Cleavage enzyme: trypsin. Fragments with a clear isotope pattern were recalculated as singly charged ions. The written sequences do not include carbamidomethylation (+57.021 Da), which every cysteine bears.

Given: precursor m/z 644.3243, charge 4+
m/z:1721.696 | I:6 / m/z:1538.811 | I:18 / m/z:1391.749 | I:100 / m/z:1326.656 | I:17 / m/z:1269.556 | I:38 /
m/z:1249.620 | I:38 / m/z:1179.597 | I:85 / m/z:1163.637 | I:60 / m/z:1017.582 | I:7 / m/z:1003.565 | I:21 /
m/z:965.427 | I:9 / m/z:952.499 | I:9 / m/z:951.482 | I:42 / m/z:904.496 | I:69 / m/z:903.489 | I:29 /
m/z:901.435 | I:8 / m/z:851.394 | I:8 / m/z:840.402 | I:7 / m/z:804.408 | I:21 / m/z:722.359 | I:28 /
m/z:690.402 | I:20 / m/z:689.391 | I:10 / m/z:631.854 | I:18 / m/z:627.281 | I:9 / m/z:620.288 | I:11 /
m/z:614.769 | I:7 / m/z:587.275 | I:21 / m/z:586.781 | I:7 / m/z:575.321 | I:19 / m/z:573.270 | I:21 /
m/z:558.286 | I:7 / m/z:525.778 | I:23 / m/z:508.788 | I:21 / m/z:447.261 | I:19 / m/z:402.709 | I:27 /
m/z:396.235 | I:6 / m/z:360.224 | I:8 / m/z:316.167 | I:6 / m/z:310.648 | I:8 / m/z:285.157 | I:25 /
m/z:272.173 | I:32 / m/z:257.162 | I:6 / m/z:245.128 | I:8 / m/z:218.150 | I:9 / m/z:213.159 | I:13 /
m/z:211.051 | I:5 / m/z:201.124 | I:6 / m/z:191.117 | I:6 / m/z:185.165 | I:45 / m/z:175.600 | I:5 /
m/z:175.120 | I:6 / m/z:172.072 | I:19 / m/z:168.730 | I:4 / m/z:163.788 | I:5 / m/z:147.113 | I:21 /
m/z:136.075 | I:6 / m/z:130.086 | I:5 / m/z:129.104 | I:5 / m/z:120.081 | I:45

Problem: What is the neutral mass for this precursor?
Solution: The expression (m/z − 1.00728) × 4 evaluates to 2573.268 Da.

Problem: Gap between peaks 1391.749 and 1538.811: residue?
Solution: The separation is 147.062, consistent with phenylalanine (F) at residue mass 147.068.

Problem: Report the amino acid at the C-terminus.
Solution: Lysine, symbol K.

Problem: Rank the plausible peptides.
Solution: LVPNRHDIAFVEFANEM(+15.99)QSAAAK (confidence 0.99)

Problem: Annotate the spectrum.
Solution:
120.081: imm F
129.104: y1-H2O
130.086: y1-NH3
147.113: y1
185.165: a2
201.124: y2-NH3
213.159: b2
218.150: y2
360.224: y4
447.261: y5
508.788: b9++
558.286: y6-NH3
575.321: y6
620.288: internal PNRHD
631.854: b11++
722.359: y7
851.394: y8
901.435: y9-CH4SO
965.427: y9
1163.637: b10
1391.749: b12
1538.811: b13